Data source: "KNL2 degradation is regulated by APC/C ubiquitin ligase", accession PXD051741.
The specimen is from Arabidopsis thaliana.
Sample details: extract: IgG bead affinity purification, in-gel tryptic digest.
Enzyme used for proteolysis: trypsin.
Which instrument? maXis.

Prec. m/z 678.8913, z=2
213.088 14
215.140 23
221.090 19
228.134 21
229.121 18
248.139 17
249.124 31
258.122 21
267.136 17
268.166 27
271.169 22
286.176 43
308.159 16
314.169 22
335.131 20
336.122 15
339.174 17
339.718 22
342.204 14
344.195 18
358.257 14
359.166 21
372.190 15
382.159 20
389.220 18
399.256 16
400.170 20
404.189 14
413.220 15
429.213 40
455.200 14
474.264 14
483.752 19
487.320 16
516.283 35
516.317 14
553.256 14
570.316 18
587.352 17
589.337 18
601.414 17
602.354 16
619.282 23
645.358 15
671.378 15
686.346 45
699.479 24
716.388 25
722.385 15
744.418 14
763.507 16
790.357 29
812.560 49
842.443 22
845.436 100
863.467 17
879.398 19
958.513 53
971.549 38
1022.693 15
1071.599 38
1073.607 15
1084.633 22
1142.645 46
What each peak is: 474.264: y4, 587.352: y5, 716.388: y6, 845.436: y7, 958.513: y8, 1071.599: y9, 1142.645: y10, 215.140: b2, 286.176: b3, 399.256: b4, 570.316: y5-NH3, 268.166: b3-H2O
Call: ITALLEELEGLR (very high)
Modifications: none
Monoisotopic mass: 1355.7660 Da
Neutral mass: 1355.768 Da
Order taken from the database: I1-T2, E9-R12